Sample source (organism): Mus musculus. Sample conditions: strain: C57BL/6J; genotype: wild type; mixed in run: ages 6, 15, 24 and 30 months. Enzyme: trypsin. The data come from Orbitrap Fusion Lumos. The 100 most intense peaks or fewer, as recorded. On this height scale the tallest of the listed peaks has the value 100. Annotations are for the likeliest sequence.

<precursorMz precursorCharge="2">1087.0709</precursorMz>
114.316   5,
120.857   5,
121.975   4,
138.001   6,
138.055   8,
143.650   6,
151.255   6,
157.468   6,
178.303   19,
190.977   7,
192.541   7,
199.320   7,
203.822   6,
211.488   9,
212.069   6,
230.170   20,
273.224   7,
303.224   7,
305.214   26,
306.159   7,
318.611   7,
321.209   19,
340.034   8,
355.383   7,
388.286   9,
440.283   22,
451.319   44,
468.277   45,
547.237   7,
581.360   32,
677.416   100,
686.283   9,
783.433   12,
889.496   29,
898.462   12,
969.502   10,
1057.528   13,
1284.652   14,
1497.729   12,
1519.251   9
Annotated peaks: 677.416 (y3), 468.277 (b1), 451.319 (y1), 581.360 (b2), 889.496 (y5), 305.214 (tag ion), 440.283 (a1), 1284.652 (b8), 898.462 (b4), 783.433 (b3), 969.502 (b5)
Proposed peptide: [TMTpro]-YLW[Oxidation]DASVEPDPEK[TMTpro]
Chance of being right: 90%
Elemental formula: C87[13C]14H151N17[15N]4O31
Precursor error: +1.7 ppm
Intensity explained: 58%
Bond coverage: 8 of 12
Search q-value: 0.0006
Species: Mus musculus
Precursor neutral mass: 2172.127 Da